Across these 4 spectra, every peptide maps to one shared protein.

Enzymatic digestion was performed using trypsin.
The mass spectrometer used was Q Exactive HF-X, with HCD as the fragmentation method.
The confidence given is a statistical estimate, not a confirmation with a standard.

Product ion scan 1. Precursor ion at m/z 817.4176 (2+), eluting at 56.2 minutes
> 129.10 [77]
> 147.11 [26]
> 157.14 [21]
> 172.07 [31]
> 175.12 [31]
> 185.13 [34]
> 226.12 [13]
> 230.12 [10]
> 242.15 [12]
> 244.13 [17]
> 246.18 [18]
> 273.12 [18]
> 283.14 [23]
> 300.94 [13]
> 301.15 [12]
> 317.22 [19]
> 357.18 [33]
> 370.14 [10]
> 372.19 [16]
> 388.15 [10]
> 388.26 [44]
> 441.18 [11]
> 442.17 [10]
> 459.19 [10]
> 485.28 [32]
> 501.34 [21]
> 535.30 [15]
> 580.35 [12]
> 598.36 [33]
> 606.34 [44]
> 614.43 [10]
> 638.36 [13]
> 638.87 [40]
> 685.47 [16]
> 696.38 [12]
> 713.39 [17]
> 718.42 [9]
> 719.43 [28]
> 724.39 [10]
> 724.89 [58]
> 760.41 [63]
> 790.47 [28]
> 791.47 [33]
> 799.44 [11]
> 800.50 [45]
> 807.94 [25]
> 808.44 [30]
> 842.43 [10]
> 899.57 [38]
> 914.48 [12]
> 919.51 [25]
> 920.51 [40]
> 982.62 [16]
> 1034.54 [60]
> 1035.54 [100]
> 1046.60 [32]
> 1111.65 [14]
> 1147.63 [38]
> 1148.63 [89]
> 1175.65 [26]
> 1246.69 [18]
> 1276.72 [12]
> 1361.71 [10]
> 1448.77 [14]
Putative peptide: GNTDAEM[+15.9949]VDALIAAVK
Confidence: 99%
Alternatives: none
Marked peaks: 147.11 is y(1) +K, 246.18 is y(2) +V, 317.22 is y(3) +A, 388.26 is y(4) +A, 501.34 is y(5) +I, 614.43 is y(6) +L, 685.47 is y(7) +A, 800.50 is y(8) +D, 899.57 is y(9) +V, 1046.60 is y(10) +M[+15.9949], 1175.65 is y(11) +E, 1246.69 is y(12) +A, 1361.71 is y(13) +D, 172.07 is b(2) +GN, 273.12 is b(3) +T, 388.15 is b(4) +D, 459.19 is b(5) +A, 129.10 is y(1)-H2O, 1111.65 is y(11)-CH4SO, 370.14 is b(4)-H2O, 441.18 is b(5)-H2O, 442.17 is b(5)-NH3
Likely co-fragmented peptide: IAGDKLDEAIANFVR, charge 2, m/z 816.45; its peaks: 175.12 is y(1), 185.13 is b(2), 242.15 is b(3), 357.18 is b(4), 485.28 is b(5), 535.30 is y(4), 598.36 is b(6), 606.34 is y(5), 713.39 is b(7), 719.43 is y(6), 790.47 is y(7), 842.43 is b(8), 919.51 is y(8), 1034.54 is y(9), 1147.63 is y(10)

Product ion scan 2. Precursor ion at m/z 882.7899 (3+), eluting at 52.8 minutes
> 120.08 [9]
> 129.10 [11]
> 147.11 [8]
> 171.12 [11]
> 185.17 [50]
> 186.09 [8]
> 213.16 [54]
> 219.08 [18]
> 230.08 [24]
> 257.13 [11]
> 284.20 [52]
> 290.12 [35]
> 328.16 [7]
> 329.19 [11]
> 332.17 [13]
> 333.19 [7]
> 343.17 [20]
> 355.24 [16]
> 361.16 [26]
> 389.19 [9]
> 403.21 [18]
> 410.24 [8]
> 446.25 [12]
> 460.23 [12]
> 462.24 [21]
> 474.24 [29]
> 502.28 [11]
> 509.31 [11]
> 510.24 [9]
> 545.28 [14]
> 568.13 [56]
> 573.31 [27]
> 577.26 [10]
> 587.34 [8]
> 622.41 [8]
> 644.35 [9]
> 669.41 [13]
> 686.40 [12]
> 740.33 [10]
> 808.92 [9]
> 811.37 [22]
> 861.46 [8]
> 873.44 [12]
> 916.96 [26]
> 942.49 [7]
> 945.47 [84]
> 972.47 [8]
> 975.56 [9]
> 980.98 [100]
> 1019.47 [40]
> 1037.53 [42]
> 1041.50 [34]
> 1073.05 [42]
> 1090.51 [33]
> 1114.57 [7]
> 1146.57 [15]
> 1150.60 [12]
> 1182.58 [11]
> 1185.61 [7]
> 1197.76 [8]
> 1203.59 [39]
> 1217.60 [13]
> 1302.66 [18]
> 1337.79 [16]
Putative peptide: IVAAM[+15.9949]ALAGSENSLVLAHAAYDETGR
Confidence: 99%
Alternatives: none
Marked peaks: 333.19 is y(3) +TGR, 462.24 is y(4) +E, 577.26 is y(5) +D, 740.33 is y(6) +Y, 811.37 is y(7) +A, 1019.47 is y(9) +HA, 510.24 is y(9)++, 1090.51 is y(10) +A, 1203.59 is y(11) +L, 1302.66 is y(12) +V, 808.92 is y(15)++ +NSL, 873.44 is y(16)++ +E, 916.96 is y(17)++ +S, 945.47 is y(18)++ +G, 980.98 is y(19)++ +A, 1037.53 is y(20)++ +L, 1073.05 is y(21)++ +A, 1146.57 is y(22)++ +M[+15.9949], 1217.60 is y(24)++ +AA, 213.16 is b(2) +IV, 284.20 is b(3) +A, 355.24 is b(4) +A, 502.28 is b(5) +M[+15.9949], 573.31 is b(6) +A, 686.40 is b(7) +L, 972.47 is y(19)-NH3++, 1114.57 is y(22)-CH4SO++, 1185.61 is y(24)-CH4SO++, 509.31 is b(6)-CH4SO, 622.41 is b(7)-CH4SO, 185.17 is a(2), 861.46 is parent-CH4SO+++, 171.12 is int. VA, 219.08 is int. AM[+15.9949], 290.12 is int. AAM[+15.9949], 329.19 is int. LAGS, 332.17 is int. M[+15.9949]AL, 361.16 is int. AAM[+15.9949]A, 389.19 is int. VAAM[+15.9949], 403.21 is int. AM[+15.9949]AL

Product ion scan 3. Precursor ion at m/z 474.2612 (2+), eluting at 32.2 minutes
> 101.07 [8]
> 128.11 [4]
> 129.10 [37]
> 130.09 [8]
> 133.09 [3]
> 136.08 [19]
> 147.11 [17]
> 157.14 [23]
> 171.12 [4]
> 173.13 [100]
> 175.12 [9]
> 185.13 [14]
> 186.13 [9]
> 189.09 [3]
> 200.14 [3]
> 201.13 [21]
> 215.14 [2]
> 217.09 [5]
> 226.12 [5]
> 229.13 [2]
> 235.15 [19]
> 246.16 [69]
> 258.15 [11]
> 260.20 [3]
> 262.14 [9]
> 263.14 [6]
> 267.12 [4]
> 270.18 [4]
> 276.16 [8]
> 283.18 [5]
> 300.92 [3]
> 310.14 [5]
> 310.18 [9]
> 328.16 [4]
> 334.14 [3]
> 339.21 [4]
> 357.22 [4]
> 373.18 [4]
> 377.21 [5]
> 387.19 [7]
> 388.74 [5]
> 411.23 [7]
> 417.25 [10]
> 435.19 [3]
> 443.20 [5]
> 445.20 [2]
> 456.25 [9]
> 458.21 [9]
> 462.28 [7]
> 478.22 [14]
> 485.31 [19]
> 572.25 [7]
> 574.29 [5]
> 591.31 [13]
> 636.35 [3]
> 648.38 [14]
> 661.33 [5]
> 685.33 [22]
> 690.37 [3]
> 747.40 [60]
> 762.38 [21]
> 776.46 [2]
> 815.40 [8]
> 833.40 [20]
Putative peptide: TVGVISEDK
Confidence: 99%
Alternatives: none
Marked peaks: 147.11 is y(1) +K, 262.14 is y(2) +D, 478.22 is y(4) +SE, 591.31 is y(5) +I, 747.40 is y(7) +GV, 201.13 is b(2) +TV, 258.15 is b(3) +G, 357.22 is b(4) +V, 129.10 is y(1)-H2O, 130.09 is y(1)-NH3, 373.18 is y(3)-H2O, 339.21 is b(4)-H2O, 173.13 is a(2), 270.18 is int. GVI, 445.20 is int. ISED

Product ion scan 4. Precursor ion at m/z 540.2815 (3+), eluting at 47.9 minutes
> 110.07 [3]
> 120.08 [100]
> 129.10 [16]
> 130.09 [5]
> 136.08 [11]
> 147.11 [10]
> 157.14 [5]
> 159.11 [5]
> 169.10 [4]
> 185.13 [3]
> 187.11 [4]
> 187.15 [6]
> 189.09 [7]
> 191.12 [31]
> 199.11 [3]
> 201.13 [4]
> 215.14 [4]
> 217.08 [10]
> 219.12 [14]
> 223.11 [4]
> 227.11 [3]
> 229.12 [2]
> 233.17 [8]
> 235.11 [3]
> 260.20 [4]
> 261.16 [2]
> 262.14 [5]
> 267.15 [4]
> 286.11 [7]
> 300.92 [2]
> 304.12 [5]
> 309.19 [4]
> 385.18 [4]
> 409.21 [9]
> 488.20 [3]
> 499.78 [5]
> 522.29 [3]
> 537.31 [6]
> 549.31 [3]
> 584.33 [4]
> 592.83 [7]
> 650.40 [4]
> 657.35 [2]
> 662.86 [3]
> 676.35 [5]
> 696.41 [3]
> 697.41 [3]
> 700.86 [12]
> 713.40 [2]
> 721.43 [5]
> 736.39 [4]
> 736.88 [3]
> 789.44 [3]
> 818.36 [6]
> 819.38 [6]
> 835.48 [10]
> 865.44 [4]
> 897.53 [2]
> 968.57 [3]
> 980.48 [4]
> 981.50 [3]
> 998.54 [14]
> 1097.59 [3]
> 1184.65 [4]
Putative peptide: FASESVYNAIKFDK
Confidence: 99%
Alternatives: none
Marked peaks: 147.11 is y(1) +K, 262.14 is y(2) +D, 409.21 is y(3) +F, 537.31 is y(4) +K, 650.40 is y(5) +I, 721.43 is y(6) +A, 835.48 is y(7) +N, 998.54 is y(8) +Y, 499.78 is y(8)++, 549.31 is y(9)++ +V, 1184.65 is y(10) +S, 592.83 is y(10)++, 657.35 is y(11)++ +E, 700.86 is y(12)++ +S, 219.12 is b(2) +FA, 129.10 is y(1)-H2O, 130.09 is y(1)-NH3, 191.12 is a(2), 157.14 is int. AI-CO, 159.11 is int. SV-CO, 169.10 is int. SV-H2O, 185.13 is int. AI, 187.11 is int. SV, 189.09 is int. SE-CO, 217.08 is int. SE, 286.11 is int. SES-H2O, 304.12 is int. SES, 120.08 is imm. F, 136.08 is imm. Y

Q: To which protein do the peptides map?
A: Aldehyde-alcohol dehydrogenase (adhE, A0AB35G039, Leuconostoc gelidum).

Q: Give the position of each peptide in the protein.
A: IVAAMALAGSENSLVLAHAAYDETGR (55-80), FASESVYNAIKFDK (92-105), TVGVISEDK (106-114), GNTDAEMVDALIAAVK (826-841).

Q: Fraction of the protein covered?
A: Coverage: 65 of 900 residues, 7%.